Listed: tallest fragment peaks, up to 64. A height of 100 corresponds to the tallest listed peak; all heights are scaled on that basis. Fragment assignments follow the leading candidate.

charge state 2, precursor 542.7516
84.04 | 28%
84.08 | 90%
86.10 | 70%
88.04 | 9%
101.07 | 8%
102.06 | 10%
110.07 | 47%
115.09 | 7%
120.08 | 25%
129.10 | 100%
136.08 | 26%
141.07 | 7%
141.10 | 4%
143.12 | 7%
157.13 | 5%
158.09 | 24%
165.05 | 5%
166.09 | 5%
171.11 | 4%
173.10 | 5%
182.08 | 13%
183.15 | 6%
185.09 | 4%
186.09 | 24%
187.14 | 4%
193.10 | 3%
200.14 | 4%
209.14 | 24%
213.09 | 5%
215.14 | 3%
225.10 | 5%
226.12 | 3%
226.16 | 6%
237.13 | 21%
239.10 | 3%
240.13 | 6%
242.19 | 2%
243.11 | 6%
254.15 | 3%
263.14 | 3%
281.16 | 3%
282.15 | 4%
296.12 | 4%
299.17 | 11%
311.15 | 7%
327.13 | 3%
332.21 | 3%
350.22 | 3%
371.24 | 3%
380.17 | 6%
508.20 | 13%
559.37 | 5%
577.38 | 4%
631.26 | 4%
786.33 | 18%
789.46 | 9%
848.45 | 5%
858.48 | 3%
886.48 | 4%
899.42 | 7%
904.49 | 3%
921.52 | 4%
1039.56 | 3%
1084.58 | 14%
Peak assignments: immonium L/I at 86.10, immonium H at 110.07, immonium Y at 136.08, a2 at 158.09, b2 at 186.09, y2-H2O at 225.10, y2 at 243.11, b3-H2O at 281.16, b3-NH3 at 282.15, b3 at 299.17, y3 at 380.17, y6 at 786.33, y7 at 899.42
Putative IDs:
- NAIGWYHSH 0.95
Modified residues: none | Molecular formula: C50H65N15O13 | Calculated mass: 1083.4886 Da | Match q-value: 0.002 | From protein: COP9 signalosome complex subunit 5 (COPS5, Q92905) | Position in protein: 132-140 | Neutral mass: 1083.489 Da
Probable second peptide in the scan: HVIKVPDNY (2+, m/z 542.79): y1 at 182.08, b2 at 237.13, y2 at 296.12, b3 at 350.22, y4 at 508.20, b5 at 577.38, b7 at 789.46, y7 at 848.45

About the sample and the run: The study's record names Homo sapiens and Human immunodeficiency virus 1. HLA class I-peptide complexes immunoprecipitated with W6/32 from infected cells, acid-eluted, RP-HPLC pre-fractionated into odd/even pools; nanoLC C18 60 min gradient, Q Exactive HF-X DDA, HCD. Proteolytic digestion was not part of the sample preparation.